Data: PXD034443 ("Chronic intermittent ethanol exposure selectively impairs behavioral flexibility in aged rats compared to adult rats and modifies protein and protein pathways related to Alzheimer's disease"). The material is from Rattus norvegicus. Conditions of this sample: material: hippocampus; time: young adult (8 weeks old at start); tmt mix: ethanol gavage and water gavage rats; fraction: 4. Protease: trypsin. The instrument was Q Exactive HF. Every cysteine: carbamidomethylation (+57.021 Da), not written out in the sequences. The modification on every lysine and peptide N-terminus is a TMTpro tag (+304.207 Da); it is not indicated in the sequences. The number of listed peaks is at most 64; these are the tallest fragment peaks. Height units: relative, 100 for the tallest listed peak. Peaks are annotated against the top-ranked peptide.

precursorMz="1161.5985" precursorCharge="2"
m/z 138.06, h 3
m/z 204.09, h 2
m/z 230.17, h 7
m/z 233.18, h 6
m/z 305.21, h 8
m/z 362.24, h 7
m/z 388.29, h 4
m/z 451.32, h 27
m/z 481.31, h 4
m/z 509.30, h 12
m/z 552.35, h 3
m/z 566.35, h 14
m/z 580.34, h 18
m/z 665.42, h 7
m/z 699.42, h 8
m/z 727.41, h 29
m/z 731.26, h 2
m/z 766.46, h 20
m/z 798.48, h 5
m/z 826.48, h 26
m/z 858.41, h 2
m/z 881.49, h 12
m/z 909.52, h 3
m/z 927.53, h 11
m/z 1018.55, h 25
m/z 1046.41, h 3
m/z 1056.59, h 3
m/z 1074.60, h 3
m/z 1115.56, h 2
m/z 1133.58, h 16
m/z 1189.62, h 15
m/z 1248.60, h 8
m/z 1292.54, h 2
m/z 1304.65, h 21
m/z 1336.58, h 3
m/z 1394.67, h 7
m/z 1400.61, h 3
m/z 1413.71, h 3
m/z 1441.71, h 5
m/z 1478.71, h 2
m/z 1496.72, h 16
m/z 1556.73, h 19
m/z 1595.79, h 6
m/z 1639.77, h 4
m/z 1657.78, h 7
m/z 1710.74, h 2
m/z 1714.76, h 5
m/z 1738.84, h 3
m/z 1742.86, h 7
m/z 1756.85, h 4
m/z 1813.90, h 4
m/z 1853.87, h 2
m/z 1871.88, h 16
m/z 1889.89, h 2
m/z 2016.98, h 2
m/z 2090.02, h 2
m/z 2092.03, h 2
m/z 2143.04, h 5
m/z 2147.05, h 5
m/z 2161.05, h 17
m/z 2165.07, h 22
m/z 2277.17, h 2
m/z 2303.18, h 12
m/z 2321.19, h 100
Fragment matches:
ion	m/z
cleaved tag	305.21
b1	362.24
y1	451.32
a2	481.31
b2	509.30
a3	552.35
y2	566.35
b3	580.34
y3	665.42
a4	699.42
b4	727.41
y4	766.46
a5	798.48
b5	826.48
y5	881.49
b6-H2O	909.52
b6	927.53
y6	1018.55
b7-H2O	1056.59
b7	1074.60
y7-H2O	1115.56
y7	1133.58
b8	1189.62
y8	1248.60
b9	1304.65
a10	1413.71
b10	1441.71
y10-H2O	1478.71
y10	1496.72
b11	1556.73
y11	1595.79
b12-H2O	1639.77
b12	1657.78
b13-H2O	1738.84
y12	1742.86
b13	1756.85
y13	1813.90
b14-H2O	1853.87
b14	1871.88
Best candidate: GFAFVTFDDHDTVDK
Match probability: 99%
Also possible: n/a
Modifications: only the fixed ones
Theoretical neutral mass: 2321.1825 Da
Mass error: -0.0 ppm
Bonds covered: 14 of 14
Measured neutral mass: 2321.182 Da